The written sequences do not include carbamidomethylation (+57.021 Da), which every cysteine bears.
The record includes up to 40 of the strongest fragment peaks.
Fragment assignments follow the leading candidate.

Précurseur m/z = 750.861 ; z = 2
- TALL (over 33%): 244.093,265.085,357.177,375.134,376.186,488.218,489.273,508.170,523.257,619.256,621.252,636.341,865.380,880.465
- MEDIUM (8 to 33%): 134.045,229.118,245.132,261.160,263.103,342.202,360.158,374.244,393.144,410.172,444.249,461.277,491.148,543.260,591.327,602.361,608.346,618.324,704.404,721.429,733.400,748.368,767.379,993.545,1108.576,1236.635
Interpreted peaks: 134.045 y1; 265.085 y2; 393.144 y3; 508.170 y4; 621.252 y5; 865.380 y7; 263.103 b2; 376.186 b3; 489.273 b4; 636.341 b5; 880.465 b7; 993.545 b8; 1108.576 b9; 1236.635 b10; 375.134 y3-H2O; 491.148 y4-NH3; 618.324 b5-H2O; 461.277 a4; 608.346 a5; 229.118 internal-DL; 244.093 internal-DQ; 245.132 internal-IM; 261.160 internal-LF; 342.202 internal-DLL; 357.177 internal-LDQ; 360.158 internal-MLD; 374.244 internal-LLF; 488.218 internal-MLDQ
Best hit: FDLLFIMLDQMD
Estimated probability: 98%
Other contenders: none found
Molecular formula: C69H105N13O20S2; Monoisotopic mass: 1499.7040 Da; Bonds covered: 9 of 11; Protein match: DNA replication licensing factor MCM3 (MCM3, P25205); Measured neutral mass: 1499.707 Da; Order not fixed by the main ion series: F1-D2, I6-M7

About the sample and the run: Sample origin: Homo sapiens. Note that fragmentation was by HCD.